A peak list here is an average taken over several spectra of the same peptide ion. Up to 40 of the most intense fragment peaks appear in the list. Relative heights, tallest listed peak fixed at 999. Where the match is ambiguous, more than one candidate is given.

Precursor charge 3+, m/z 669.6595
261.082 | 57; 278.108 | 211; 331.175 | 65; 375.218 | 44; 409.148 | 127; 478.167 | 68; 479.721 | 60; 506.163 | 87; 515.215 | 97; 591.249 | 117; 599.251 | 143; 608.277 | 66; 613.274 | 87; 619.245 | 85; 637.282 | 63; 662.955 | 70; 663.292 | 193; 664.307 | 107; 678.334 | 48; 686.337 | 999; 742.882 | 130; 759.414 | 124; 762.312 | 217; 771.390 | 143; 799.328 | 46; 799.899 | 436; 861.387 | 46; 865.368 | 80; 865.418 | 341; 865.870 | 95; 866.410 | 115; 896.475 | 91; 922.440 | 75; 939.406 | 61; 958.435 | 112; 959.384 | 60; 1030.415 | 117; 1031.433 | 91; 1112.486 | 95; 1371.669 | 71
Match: YNMGGIPTNYHGEVVDIK
Chance of being right: 99%
Mods: none
Calculated monoisotopic mass: 2005.9568 Da
Stretches of unproven order: P7-Y10, G12-V15, D16-K18
Ion assignments: 261.082 b2-NH3 | 278.108 b2 | 375.218 y3 | 409.148 b3 | 506.163 b5-NH3 | 619.245 b6-NH3 | 686.337 y12++ | 742.882 y13++ | 759.414 y7 | 771.390 y14++ | 799.899 y15++ | 865.368 b16-H2O++ | 865.418 y16++ | 865.870 b16-NH3++ | 896.475 y8 | 922.440 y17++ | 1371.669 y12

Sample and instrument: The sample comes from Zea mays. The fragments were produced by CID.